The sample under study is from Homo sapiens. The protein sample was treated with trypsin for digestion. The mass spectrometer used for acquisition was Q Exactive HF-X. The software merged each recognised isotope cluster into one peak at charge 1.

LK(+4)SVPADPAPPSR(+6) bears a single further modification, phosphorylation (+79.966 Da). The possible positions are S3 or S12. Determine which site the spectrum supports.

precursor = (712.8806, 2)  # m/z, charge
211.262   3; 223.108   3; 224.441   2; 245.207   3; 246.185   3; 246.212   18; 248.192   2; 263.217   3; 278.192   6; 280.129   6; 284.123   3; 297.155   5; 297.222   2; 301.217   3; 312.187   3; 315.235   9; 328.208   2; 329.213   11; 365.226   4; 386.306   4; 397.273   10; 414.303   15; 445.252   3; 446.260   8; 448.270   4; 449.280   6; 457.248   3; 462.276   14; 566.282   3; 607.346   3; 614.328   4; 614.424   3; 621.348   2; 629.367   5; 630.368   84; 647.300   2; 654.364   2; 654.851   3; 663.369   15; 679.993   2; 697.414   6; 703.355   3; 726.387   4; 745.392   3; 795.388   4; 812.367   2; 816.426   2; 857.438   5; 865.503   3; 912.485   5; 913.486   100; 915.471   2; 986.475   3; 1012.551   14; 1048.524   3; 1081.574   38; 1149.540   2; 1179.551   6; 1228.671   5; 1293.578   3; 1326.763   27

The modification is assigned to S3: LK(+4)S(ph)VPADPAPPSR(+6). With the modification on S3 there is a fit to y6 at 630.368, y9 at 913.486 and y10 at 1012.551; with it on S12 there is not.

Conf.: 0.99
Assignments: b2 246.212; int. PAD 284.123; b3-98 315.235; y3 365.226; b4-98 414.303; y4-17 445.252; y9^2 457.248; y4 462.276; y12-98^2 607.346; y6 630.368; b7-98 697.414; y7 745.392; b7 795.388; y8 816.426; b9-98 865.503; y9 913.486; y10 1012.551; y11-98 1081.574; y11 1179.551